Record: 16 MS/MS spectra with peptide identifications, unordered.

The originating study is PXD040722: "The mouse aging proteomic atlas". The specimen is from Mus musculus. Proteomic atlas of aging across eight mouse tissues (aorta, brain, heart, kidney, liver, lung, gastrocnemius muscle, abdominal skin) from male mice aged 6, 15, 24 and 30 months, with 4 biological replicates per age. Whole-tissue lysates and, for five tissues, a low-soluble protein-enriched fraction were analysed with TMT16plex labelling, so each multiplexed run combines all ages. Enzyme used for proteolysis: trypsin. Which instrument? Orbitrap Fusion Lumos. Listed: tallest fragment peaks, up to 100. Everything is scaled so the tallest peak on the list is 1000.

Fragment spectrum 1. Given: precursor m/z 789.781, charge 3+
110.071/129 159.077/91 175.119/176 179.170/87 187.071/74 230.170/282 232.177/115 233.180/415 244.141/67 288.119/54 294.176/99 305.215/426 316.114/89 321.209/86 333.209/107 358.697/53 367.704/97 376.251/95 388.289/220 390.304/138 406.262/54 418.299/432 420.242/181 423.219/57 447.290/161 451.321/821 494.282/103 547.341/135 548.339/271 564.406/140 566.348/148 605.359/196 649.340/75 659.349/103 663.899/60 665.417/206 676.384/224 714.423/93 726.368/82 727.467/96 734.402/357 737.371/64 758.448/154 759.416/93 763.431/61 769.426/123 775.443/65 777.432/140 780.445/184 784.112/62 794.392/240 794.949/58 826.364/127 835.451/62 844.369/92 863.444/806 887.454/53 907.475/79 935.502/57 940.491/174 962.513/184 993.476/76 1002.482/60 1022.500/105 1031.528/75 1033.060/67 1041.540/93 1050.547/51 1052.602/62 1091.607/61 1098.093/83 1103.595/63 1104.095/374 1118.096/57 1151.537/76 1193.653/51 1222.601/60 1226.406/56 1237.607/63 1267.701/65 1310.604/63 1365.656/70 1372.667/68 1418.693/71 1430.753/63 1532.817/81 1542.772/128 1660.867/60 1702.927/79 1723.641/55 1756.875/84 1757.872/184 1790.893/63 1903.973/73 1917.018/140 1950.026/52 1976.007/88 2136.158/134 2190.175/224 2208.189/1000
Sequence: (+304.21)-LEETYTNK(+304.21)DVDK(+304.21) (confidence 0.99)
Peak labels:
y1 451.32
y2 566.35
y3 665.42
y3^2 333.21
y4 780.45
y6^2 663.90
y7^2 714.42
y11 1950.03
b1 418.30
b2 547.34
b3 676.38
b4 777.43
b5 940.49
b6 1041.54
b9 1702.93
b11 1917.02
y2-H2O 548.34
b4-H2O 759.42
a1 390.30
precursor-NH3^3 784.11
int TNK(+304.21)D 763.43
tag ion 305.22

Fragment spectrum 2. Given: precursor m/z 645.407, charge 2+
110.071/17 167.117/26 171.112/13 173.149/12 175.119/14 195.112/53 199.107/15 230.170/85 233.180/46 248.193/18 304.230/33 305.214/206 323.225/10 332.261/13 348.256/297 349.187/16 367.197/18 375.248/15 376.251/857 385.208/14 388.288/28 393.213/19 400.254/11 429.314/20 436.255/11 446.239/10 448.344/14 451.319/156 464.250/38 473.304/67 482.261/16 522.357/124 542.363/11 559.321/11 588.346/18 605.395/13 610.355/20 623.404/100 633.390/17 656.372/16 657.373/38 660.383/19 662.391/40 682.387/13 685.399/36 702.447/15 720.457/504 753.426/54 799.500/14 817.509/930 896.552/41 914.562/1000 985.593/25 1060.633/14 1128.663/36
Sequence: (+304.21)-APPPTAK(+304.21) (confidence 0.99)
Peak labels:
y1 451.32
y2 522.36
y3 623.40
y4 720.46
y5 817.51
y6 914.56
b1 376.25
b2 473.30
y3-H2O 605.40
y4-H2O 702.45
y5-H2O 799.50
y5-H2O^2 400.25
y6-H2O 896.55
a1 348.26
a3 542.36
int PP-CO 167.12
int PT-CO 171.11
int PP 195.11
int PT 199.11
int PPTA 367.20
int PPPT 393.21
int PPPTA 464.25
tag ion 305.21

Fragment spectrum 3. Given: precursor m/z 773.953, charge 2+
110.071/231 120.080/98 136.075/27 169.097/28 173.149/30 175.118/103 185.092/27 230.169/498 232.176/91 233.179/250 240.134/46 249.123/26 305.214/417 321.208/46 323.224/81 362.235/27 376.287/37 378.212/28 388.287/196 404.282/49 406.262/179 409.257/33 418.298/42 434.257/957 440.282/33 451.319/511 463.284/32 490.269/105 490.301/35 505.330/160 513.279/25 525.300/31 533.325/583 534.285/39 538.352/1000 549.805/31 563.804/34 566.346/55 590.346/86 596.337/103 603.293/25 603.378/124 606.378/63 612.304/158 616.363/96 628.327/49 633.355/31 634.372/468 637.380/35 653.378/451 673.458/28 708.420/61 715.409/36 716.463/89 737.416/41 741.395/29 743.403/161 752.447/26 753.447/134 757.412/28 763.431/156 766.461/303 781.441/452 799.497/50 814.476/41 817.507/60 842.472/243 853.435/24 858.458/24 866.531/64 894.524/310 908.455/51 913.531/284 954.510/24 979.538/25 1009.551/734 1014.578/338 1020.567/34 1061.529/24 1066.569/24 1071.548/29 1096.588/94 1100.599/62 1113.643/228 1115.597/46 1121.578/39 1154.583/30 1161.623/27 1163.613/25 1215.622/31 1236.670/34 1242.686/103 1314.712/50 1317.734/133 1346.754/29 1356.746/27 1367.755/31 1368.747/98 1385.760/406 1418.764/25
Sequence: (+304.21)-EVTFLDSK(+304.21) (confidence 0.99)
Peak labels:
y1 451.32
y2 538.35
y3 653.38
y4 766.46
y5 913.53
y6 1014.58
y7 1113.64
b1 434.26
b2 533.33
b3 634.37
b4 781.44
b5 894.52
b6 1009.55
b7 1096.59
b3-H2O 616.36
b4-H2O 763.43
a1 406.26
a2 505.33
a3 606.38
a4 753.45
a5 866.53
int TF 249.12
imm(F) 120.08
tag ion 305.21

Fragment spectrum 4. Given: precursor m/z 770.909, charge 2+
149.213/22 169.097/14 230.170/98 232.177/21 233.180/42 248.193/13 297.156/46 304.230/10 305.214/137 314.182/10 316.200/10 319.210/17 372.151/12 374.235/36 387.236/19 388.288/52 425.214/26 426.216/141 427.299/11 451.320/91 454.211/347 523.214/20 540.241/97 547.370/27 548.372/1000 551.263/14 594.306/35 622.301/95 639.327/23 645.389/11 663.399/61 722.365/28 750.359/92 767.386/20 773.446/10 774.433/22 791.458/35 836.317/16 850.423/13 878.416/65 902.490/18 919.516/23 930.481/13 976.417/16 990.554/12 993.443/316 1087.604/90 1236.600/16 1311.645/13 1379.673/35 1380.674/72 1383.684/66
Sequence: [+304.2071]-C[+45.9877]PAQQDPK[+304.2071] (confidence 0.90)
Peak labels:
y1 451.32
y2 548.37
y3 663.40
y4 791.46
y5 919.52
y6 990.55
y7 1087.60
b1 454.21
b2 551.26
b3 622.30
b4 750.36
b5 878.42
b6 993.44
y3-H2O 645.39
y4-H2O 773.45
y4-NH3 774.43
y5-NH3 902.49
b6-NH3 976.42
a1 426.22
a3 594.31
a4 722.37
a5 850.42
int PA 169.10
int PAQ 297.16
int QQD 372.15
int PAQQ 425.21
int PAQQD 540.24
tag ion 305.21

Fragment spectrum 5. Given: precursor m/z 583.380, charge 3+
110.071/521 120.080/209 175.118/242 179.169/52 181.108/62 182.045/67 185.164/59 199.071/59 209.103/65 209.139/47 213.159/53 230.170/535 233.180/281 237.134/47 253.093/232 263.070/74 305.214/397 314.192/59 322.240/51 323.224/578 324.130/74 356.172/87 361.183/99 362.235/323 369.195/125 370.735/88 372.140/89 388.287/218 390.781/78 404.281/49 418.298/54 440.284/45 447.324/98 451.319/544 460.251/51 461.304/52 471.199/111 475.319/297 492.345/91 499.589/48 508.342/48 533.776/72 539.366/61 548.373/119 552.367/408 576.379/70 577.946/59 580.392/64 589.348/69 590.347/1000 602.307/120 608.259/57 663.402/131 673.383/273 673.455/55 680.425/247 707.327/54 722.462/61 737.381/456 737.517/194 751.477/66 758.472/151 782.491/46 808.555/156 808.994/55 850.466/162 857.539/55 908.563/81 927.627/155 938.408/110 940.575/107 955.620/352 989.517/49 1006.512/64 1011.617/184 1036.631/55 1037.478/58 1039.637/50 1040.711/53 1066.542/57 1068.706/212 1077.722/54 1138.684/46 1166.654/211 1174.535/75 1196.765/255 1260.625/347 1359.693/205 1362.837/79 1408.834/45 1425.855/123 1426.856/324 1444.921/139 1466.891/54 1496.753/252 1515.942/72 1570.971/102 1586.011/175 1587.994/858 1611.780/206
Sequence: (+304.21)-K(+304.21)AFLQTK(+304.21) (confidence 0.99)
Peak labels:
y1 451.32
y2 552.37
y3 680.43
y5 940.58
y6 1011.62
b1 737.52
b2 808.56
b3 955.62
b4 1068.71
b5 1196.77
y3-NH3 663.40
a3 927.63
a4 1040.71
imm(F) 120.08
tag ion 305.21

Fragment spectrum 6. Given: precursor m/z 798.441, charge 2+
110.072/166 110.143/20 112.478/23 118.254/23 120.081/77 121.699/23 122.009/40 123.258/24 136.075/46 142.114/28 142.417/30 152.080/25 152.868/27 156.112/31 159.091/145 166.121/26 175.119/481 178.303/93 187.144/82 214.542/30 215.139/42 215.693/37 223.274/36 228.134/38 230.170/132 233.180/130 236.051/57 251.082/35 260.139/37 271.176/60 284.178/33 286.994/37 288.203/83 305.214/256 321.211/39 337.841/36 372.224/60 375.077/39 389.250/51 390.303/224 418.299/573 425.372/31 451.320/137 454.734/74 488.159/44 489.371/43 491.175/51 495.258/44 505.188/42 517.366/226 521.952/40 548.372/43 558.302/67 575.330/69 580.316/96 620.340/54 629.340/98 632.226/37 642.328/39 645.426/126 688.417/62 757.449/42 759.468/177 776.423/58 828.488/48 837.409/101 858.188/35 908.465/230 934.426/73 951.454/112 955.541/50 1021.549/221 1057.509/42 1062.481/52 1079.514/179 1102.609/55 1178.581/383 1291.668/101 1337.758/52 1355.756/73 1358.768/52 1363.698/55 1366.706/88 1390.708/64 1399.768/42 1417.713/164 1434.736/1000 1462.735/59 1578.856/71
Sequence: [+304.2071]-LVQNC[+45.9877]LWTLR (confidence 0.90)
Peak labels:
y1 175.12
y2 288.20
y3 389.25
y4 575.33
y5 688.42
y6 837.41
y7 951.45
y8 1079.51
y9 1178.58
b1 418.30
b2 517.37
b3 645.43
b4 759.47
b5 908.47
b6 1021.55
y2-NH3 271.18
y3-NH3 372.22
y4-NH3 558.30
y7-NH3 934.43
y8-NH3 1062.48
a1 390.30
a2 489.37
int TL-CO 187.14
int TL 215.14
int VQ 228.13
int VQNC[+45.9877] 491.18
int QNC[+45.9877]L 505.19
imm(W) 159.09
tag ion 305.21

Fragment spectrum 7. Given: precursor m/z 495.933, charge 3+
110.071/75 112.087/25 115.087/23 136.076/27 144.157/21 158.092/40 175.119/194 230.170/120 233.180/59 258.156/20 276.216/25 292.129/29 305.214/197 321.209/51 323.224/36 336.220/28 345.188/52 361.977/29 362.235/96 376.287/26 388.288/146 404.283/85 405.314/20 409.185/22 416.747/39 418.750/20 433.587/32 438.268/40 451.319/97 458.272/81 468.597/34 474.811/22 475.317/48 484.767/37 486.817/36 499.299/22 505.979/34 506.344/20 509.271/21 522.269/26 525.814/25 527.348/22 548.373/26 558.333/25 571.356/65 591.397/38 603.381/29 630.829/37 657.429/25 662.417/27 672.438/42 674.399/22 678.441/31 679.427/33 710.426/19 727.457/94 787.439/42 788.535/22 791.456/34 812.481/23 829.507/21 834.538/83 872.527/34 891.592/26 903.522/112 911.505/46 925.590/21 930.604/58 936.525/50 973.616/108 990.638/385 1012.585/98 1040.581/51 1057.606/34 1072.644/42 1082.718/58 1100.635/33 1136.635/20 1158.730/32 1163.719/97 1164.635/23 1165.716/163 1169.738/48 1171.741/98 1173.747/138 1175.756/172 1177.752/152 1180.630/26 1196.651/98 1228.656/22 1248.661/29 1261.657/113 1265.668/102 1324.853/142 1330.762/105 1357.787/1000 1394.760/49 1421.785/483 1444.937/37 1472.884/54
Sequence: (+304.21)-GM(+15.99)ADRIISM(+15.99)R (confidence 0.90)
Peak labels:
y1 175.12
y3 409.19
y4 522.27
y6 791.46
b1 362.24
b2 509.27
b8 1164.64
y1-NH3 158.09
y2-CH4SO 258.16
y3-CH4SO 345.19
y4-CH4SO 458.27
y5-CH4SO 571.36
y6-CH4SO 727.46
b5-CH4SO 787.44
b8-CH4SO 1100.64
a8 1136.64
imm(R-NH3) 112.09
tag ion 305.21

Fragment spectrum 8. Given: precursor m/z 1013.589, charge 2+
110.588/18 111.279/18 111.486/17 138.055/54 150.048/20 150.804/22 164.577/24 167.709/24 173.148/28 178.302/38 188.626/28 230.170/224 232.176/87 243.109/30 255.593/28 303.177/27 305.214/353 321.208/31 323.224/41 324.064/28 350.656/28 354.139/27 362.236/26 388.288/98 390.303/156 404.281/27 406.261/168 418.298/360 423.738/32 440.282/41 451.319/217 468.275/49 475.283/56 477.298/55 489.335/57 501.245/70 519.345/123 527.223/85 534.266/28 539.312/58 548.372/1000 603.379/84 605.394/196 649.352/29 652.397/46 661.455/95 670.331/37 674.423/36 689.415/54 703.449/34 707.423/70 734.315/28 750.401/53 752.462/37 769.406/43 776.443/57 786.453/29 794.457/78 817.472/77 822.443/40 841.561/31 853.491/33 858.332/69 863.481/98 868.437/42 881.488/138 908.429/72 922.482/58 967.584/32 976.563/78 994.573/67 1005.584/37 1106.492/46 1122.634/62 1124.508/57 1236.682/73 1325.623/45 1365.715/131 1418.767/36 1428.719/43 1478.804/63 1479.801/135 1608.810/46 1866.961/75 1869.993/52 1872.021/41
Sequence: (+304.21)-TLSTSSIQNEIPK(+304.21) (confidence 0.99)
Peak labels:
y1 451.32
y2 548.37
y3 661.46
b1 406.26
b2 519.35
b4 707.42
b5 794.46
b6 881.49
b7 994.57
b8 1122.63
b9 1236.68
b10 1365.72
b11 1478.80
b4-H2O 689.42
b5-H2O 776.44
b6-H2O 863.48
b7-H2O 976.56
a6 853.49
tag ion 305.21

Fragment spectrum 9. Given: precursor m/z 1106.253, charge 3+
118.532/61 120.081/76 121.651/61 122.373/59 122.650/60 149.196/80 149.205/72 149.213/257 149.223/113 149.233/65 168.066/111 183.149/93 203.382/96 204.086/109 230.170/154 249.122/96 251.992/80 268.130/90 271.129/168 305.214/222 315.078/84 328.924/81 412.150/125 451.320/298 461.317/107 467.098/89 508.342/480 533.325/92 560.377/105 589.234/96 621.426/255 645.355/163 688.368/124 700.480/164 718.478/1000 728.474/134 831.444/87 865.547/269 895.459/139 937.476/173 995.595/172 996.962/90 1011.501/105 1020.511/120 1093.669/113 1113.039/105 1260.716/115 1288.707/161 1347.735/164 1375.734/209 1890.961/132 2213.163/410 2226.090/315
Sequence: (+304.21)-RPAVPSSMASSPSTETFADVEFPLGK(+304.21) (confidence 0.90)
Peak labels:
y1 451.32
y2 508.34
y3 621.43
y4 718.48
y5 865.55
b1 461.32
b4 728.47
b10 1288.71
b11 1375.73
b11^2 688.37
b15^2 895.46
b16 1890.96
b16-NH3^2 937.48
a4 700.48
a11 1347.74
int TF 249.12
imm(F) 120.08
tag ion 305.21

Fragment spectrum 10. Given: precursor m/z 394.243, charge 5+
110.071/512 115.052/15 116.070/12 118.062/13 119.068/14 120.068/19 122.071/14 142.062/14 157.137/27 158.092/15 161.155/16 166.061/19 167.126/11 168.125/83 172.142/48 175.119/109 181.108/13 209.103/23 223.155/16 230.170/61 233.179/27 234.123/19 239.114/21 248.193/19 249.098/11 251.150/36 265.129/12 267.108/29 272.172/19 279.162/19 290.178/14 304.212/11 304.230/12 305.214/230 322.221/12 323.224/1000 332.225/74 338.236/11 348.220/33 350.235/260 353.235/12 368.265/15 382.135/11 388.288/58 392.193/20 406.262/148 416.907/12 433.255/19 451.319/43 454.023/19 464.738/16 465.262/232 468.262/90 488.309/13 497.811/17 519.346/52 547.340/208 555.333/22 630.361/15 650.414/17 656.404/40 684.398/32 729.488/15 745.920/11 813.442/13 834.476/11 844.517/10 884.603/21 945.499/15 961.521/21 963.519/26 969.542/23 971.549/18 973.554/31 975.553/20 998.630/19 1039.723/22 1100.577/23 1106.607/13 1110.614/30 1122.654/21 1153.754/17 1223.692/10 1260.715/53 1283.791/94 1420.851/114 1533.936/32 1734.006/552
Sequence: (+304.21)-ELHEDK(+304.21)K(+304.21)R (confidence 0.99)
Peak labels:
y1 175.12
y2^2 304.21
y3 1039.72
y5 1283.79
y6 1420.85
y7 1533.94
b2 547.34
b3 684.40
b4 813.44
b5^2 464.74
y1-NH3 158.09
a1 406.26
a2 519.35
a3 656.40
int HED 382.14
imm(H) 110.07
tag ion 305.21

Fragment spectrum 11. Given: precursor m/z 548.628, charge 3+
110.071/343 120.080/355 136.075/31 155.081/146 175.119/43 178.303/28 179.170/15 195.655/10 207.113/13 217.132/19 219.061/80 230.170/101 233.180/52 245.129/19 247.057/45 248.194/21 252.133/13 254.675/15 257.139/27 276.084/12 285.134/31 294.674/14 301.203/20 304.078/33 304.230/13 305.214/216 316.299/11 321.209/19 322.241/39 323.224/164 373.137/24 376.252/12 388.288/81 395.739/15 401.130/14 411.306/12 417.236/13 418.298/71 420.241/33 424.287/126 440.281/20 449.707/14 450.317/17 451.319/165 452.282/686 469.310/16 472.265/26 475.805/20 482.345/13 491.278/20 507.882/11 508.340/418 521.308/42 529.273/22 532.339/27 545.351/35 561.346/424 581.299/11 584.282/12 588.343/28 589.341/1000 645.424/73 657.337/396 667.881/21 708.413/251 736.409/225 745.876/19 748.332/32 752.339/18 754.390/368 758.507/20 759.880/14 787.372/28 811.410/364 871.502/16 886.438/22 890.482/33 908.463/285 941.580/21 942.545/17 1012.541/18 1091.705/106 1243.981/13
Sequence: [+304.2071]-FHFPGPC[+45.9877]GK[+304.2071] (confidence 0.90)
Peak labels:
y1 451.32
y2 508.34
y2^2 254.68
y3 657.34
y4 754.39
y5 811.41
y6 908.46
b1 452.28
b2 589.34
b3 736.41
b4^2 417.24
b5 890.48
a1 424.29
a2 561.35
a3 708.41
int PG 155.08
int FP-CO 217.13
int PC[+45.9877]-CO 219.06
int FP 245.13
int PC[+45.9877] 247.06
int PGP 252.13
int HF-CO 257.14
int HF 285.13
int GPC[+45.9877] 304.08
int PGPC[+45.9877] 401.13
imm(H) 110.07
imm(F) 120.08
tag ion 305.21

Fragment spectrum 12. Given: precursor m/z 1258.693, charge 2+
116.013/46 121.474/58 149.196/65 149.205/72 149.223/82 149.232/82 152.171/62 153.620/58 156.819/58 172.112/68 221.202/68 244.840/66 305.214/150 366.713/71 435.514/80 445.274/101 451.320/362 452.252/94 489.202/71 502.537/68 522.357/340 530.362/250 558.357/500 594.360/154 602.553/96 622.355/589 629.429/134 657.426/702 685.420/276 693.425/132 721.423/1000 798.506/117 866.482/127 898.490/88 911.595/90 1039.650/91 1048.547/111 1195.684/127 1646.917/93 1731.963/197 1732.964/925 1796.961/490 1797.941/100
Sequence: (+304.21)-M(+15.99)GLVPPGTQM(+15.99)EQLLYAK(+304.21) (confidence 0.99)
Peak labels:
y1 451.32
y2 522.36
y3 685.42
y4 798.51
y5 911.60
y6 1039.65
y13^2 898.49
b1 452.25
b3 622.36
b4 721.42
y13-CH4SO 1731.96
y13-CH4SO^2 866.48
b2-CH4SO 445.27
b3-CH4SO 558.36
b4-CH4SO 657.43
a3 594.36
a4 693.43
tag ion 305.21

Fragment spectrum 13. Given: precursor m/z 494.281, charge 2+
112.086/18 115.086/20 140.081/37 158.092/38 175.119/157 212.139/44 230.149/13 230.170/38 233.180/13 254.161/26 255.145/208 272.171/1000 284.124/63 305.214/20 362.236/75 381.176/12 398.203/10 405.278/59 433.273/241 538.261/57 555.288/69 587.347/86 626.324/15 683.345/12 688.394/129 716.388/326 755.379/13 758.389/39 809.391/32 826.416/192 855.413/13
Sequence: (+304.21)-GAPGEPR (confidence 0.98)
Peak labels:
y1 175.12
y2 272.17
y5 555.29
y6 626.32
b1 362.24
b2 433.27
b4 587.35
b5 716.39
y1-NH3 158.09
y2-H2O 254.16
y2-NH3 255.15
y5-NH3 538.26
a2 405.28
a5 688.39
int PGE 284.12
int PGEP 381.18
imm(R-NH3) 112.09
tag ion 305.21

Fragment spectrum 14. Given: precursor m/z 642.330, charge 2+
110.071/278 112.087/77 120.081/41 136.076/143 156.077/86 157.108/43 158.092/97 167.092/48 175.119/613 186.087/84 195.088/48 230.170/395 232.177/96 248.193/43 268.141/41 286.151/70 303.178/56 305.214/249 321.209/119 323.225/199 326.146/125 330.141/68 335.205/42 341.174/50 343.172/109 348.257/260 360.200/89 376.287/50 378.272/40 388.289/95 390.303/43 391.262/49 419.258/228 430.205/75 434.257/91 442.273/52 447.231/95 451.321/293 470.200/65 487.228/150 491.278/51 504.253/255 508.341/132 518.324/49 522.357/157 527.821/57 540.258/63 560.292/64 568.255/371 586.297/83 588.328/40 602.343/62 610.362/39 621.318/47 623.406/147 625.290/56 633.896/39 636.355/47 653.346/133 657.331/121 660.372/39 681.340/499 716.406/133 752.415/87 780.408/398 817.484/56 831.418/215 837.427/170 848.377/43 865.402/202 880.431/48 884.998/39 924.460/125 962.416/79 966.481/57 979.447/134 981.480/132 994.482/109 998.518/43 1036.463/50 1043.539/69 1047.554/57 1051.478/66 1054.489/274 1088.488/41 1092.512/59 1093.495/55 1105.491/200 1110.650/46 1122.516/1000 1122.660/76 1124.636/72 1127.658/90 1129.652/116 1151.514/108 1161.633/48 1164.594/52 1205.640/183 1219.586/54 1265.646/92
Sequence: [+304.2071]-NC[+45.9877]LVGSGQR (confidence 0.90)
Peak labels:
y1 175.12
y2 303.18
y3 360.20
y4 447.23
y5 504.25
y7 716.41
y8 865.40
b1 419.26
b2 568.26
b3 681.34
b4 780.41
b5 837.43
b6 924.46
b7 981.48
y1-H2O 157.11
y1-NH3 158.09
y2-NH3 286.15
y3-NH3 343.17
y4-NH3 430.21
y5-NH3 487.23
y6-NH3 586.30
y8-NH3 848.38
b8-NH3 1092.51
a1 391.26
a2 540.26
a3 653.35
a4 752.42
int GSGQ 330.14
imm(R-NH3) 112.09
tag ion 305.21

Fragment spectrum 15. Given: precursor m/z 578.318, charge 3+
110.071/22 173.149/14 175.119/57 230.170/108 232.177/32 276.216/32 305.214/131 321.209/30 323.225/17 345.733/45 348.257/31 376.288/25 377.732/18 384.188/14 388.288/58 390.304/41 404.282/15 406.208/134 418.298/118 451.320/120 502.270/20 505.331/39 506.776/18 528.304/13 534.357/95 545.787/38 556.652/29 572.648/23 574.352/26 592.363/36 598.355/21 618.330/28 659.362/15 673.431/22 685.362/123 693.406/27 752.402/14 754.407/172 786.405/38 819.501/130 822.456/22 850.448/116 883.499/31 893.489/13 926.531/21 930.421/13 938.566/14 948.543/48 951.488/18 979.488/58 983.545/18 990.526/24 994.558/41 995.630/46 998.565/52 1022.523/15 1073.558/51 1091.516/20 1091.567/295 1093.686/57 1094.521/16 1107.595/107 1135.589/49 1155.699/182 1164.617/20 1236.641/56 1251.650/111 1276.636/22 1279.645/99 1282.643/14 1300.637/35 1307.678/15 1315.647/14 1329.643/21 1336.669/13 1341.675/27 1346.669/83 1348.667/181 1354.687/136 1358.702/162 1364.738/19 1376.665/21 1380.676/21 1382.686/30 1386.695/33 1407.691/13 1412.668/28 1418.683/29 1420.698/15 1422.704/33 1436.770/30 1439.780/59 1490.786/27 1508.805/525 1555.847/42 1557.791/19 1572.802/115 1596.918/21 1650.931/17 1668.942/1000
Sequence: (+304.21)-ISSEEERM(+15.99)K(+304.21) (confidence 0.90)
Peak labels:
y1 451.32
y2 598.36
y3^2 377.73
y4 883.50
y5^2 506.78
y8 1315.65
b1 418.30
b2 505.33
b3 592.36
b5 850.45
b6 979.49
b7 1135.59
y2-CH4SO 534.36
y3-CH4SO^2 345.73
y4-CH4SO 819.50
y5-CH4SO 948.54
y7-CH4SO 1164.62
y8-CH4SO 1251.65
b3-H2O 574.35
a1 390.30
a5 822.46
a7 1107.60
precursor-NH3^3 572.65
tag ion 305.21

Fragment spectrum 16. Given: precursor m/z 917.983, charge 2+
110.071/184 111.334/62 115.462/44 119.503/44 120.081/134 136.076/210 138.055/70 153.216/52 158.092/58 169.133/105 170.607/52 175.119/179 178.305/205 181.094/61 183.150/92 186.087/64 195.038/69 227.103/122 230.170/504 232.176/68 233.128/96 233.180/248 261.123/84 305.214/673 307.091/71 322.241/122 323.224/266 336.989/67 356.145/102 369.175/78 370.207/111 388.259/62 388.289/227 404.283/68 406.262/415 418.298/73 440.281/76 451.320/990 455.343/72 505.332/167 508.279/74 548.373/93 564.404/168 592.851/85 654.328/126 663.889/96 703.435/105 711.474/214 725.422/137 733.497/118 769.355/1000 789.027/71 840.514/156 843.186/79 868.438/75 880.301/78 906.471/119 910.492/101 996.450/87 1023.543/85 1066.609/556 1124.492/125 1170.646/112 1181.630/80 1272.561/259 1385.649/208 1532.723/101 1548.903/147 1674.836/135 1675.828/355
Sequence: [+304.2071]-TVC[+45.9877]DPEEFLK[+304.2071] (confidence 0.90)
Peak labels:
y1 451.32
y2 564.40
y3 711.47
y4 840.51
y6 1066.61
y7 1181.63
b1 406.26
b2 505.33
b3 654.33
b4 769.36
b7 1124.49
int PEE 356.15
imm(F) 120.08
tag ion 305.21